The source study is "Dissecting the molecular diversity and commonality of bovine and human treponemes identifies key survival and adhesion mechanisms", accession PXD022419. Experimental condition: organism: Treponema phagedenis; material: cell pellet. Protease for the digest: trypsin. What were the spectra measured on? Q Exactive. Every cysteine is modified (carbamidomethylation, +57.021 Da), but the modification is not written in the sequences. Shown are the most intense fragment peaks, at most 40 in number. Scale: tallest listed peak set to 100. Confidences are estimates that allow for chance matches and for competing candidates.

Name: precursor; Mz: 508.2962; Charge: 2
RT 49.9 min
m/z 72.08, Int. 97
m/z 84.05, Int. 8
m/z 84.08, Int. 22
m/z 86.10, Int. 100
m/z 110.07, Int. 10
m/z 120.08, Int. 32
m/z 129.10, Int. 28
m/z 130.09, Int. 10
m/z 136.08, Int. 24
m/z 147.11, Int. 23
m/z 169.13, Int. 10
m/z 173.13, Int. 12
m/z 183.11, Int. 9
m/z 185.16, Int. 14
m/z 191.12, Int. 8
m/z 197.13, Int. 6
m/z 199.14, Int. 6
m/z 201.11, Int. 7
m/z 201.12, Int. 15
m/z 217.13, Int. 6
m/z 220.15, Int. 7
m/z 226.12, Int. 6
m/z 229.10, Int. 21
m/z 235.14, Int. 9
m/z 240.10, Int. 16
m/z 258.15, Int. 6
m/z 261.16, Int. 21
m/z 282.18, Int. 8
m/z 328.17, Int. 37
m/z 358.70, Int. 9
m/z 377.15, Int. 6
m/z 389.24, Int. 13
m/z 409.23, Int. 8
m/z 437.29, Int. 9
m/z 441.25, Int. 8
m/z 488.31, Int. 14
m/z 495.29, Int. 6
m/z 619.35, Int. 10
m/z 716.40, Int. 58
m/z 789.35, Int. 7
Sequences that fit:
  LSVPMVIEK 0.99
Mods: none
Chemical formula: C46H82N10O13S
Error: -0.5 ppm
Explained intensity: 73%
Bond coverage: 6 of 8
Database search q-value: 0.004
Specificity: one end was not made by the enzyme
Order not shown by the fragments: L1-S2, I7-E8
Assignments: {"147.11": "y1", "389.24": "y3", "488.31": "y4", "619.35": "y5", "716.40": "y6", "358.70": "y6^2", "201.12": "b2", "129.10": "y1-H2O", "130.09": "y1-NH3", "258.15": "y2-H2O", "183.11": "b2-H2O", "282.18": "b3-H2O", "173.13": "a2", "169.13": "int. VP-CO", "197.13": "int. VP", "201.11": "int. PM-CO", "229.10": "int. PM", "328.17": "int. VPM", "441.25": "int. PMVI", "72.08": "immonium V", "84.05": "immonium E-H2O", "84.08": "immonium K-NH3", "86.10": "immonium L/I"}